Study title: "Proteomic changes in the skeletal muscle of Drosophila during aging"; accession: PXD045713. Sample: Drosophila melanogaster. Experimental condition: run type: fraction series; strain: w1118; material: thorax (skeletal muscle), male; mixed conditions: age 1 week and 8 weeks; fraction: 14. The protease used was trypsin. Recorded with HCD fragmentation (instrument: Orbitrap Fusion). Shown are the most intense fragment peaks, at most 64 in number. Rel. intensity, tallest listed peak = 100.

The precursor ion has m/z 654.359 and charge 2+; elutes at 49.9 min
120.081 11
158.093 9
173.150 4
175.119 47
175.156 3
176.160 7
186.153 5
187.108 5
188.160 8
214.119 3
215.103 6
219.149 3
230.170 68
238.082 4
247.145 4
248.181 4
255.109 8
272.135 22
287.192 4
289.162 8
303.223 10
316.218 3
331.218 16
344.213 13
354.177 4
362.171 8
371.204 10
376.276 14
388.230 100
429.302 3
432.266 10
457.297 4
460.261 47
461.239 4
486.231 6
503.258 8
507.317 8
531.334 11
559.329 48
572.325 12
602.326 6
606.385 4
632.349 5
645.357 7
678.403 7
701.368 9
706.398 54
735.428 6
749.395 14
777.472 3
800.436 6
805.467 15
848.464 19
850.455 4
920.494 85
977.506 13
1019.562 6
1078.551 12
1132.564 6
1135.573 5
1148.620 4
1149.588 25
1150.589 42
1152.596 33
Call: (+229.16)-TEVFVDVNR
Confidence: confident, 99%
Mods: a TMT 6/10/11-plex tag on the N-terminus | Molecular formula: C55[13C]4H95N14[15N]O18 | Intensity explained: 72% | Bond coverage: 8 of 8
Peaks accounted for: F immonium (120.081); y(1)-17 (158.093); y(1) (175.119); VD-28 internal (187.108); VN internal (214.119); VD internal (215.103); VF-28 internal (219.149); whole tag (230.170); VF internal (247.145); y(2)-17 (272.135); y(2) (289.162); a(1) (303.223); b(1) (331.218); FVD internal (362.171); y(3)-17 (371.204); y(3) (388.230); a(2) (432.266); b(2) (460.261); VFVD internal (461.239); y(4)-17 (486.231); y(4) (503.258); a(3) (531.334); b(3) (559.329); y(5) (602.326); p-18^2 (645.357); a(4) (678.403); b(4) (706.398); y(6) (749.395); a(5) (777.472); b(5) (805.467); y(7) (848.464); b(6) (920.494); y(8) (977.506); b(7) (1019.562)